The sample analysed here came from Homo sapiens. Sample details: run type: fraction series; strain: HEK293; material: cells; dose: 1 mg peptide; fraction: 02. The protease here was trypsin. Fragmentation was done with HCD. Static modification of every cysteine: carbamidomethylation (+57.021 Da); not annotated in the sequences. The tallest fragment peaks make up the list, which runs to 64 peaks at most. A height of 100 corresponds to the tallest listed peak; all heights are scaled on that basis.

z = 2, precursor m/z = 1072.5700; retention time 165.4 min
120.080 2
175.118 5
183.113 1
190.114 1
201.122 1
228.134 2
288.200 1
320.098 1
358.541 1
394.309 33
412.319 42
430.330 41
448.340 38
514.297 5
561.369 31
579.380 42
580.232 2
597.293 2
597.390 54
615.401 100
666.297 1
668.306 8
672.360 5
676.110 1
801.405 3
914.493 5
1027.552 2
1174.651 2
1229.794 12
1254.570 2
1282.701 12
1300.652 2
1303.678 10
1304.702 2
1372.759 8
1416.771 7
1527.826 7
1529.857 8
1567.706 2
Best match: LNSNNALIEFLLEGTPEIR selected as M+1
P(correct): 0.90
Modifications: none | Theoretical neutral mass: 2142.1321 Da | Share of listed intensity explained: 11% | Bond coverage: 11 of 18 | Organism: Homo sapiens
Explained peaks:
120.080 2 imm(F)
175.118 5 y1
183.113 1 n/a
190.114 1 n/a
201.122 1 n/a
228.134 2 b2
288.200 1 y2
320.098 1 n/a
358.541 1 n/a
394.309 33 n/a
412.319 42 n/a
430.330 41 n/a
448.340 38 n/a
514.297 5 y4
561.369 31 n/a
579.380 42 n/a
580.232 2 n/a
597.293 2 n/a
597.390 54 n/a
615.401 100 n/a
666.297 1 n/a
668.306 8 n/a
672.360 5 y6
676.110 1 n/a
801.405 3 y7
914.493 5 y8
1027.552 2 n/a
1174.651 2 y10
1229.794 12 n/a
1254.570 2 n/a
1282.701 12 n/a
1300.652 2 n/a
1303.678 10 y11
1304.702 2 n/a
1372.759 8 n/a
1416.771 7 y12
1527.826 7 n/a
1529.857 8 y13
1567.706 2 n/a